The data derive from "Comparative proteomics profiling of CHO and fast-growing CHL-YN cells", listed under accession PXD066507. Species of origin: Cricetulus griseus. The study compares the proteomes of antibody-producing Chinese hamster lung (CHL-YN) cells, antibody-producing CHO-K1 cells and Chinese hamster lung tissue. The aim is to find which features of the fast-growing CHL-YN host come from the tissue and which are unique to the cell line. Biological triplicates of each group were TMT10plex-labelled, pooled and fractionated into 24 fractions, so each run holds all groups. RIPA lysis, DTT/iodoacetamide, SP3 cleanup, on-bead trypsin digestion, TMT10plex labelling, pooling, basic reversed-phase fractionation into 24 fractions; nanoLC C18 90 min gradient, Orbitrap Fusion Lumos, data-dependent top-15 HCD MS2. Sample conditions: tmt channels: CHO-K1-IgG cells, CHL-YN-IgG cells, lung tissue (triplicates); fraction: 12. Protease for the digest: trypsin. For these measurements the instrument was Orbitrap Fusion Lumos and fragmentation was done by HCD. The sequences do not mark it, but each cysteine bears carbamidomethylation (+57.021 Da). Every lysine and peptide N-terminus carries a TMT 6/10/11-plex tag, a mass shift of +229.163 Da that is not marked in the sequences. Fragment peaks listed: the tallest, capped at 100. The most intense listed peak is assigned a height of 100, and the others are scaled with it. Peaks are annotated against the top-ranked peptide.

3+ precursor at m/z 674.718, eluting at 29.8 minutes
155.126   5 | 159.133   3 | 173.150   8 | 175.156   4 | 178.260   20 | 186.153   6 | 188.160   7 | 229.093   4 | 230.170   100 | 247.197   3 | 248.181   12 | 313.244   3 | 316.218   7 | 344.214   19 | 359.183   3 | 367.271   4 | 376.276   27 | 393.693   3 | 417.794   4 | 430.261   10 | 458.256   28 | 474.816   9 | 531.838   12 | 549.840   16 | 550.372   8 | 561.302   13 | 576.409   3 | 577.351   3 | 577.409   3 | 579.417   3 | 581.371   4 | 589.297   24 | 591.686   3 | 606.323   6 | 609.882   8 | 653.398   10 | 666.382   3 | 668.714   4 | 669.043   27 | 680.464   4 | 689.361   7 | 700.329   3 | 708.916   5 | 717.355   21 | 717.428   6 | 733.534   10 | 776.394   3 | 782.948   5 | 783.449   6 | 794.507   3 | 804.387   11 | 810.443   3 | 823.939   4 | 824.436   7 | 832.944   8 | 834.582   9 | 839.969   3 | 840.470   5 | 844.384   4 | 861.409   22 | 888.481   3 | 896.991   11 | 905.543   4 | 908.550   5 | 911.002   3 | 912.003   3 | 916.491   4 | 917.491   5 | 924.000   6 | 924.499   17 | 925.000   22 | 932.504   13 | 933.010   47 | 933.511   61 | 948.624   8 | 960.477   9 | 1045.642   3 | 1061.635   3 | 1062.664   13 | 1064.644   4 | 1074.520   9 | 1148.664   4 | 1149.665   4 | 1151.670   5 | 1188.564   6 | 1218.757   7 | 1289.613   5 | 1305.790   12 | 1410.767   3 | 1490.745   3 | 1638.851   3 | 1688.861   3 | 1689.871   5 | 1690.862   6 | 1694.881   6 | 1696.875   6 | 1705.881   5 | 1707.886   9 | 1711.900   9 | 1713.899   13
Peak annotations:
y(1) +K	376.276
y(2) +K	733.534
y(2)^2+	367.271
y(3) +T	834.582
y(3)^2+	417.794
y(4) +N	948.624
y(4)^2+	474.816
y(5) +N	1062.664
y(5)^2+	531.838
y(6)^2+ +V	581.371
y(7) +G	1218.757
y(7)^2+	609.882
y(8) +S	1305.790
y(8)^2+	653.398
y(9)^2+ +Q	717.428
y(10)^2+ +M	782.948
y(11)^2+ +N	839.969
b(1) +N	344.214
b(2) +N	458.256
b(3) +M	589.297
b(4) +Q	717.355
b(5) +S	804.387
b(6) +G	861.409
b(7) +V	960.477
b(8) +N	1074.520
b(9) +N	1188.564
b(10) +T	1289.613
b(11)^2+ +K	823.939
y(5)-NH3	1045.642
y(9)-NH3^2+	708.916
b(4)-NH3	700.329
b(6)-NH3	844.384
a(1)	316.218
a(2)	430.261
a(3)	561.302
a(4)	689.361
a(5)	776.394
p-H2O^3+	668.714
p-NH3^3+	669.043
internal NN	229.093
intact tag	230.170
y(10)^2+ isotope	783.449
b(11)^2+ isotope	824.436
y(11)^2+ isotope	840.470
Assignment: NNMQSGVNNTKK
P(correct): 0.99
Modified residues: only the fixed ones | Share of listed intensity explained: 54% | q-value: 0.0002 | Residues the ladder does not order: none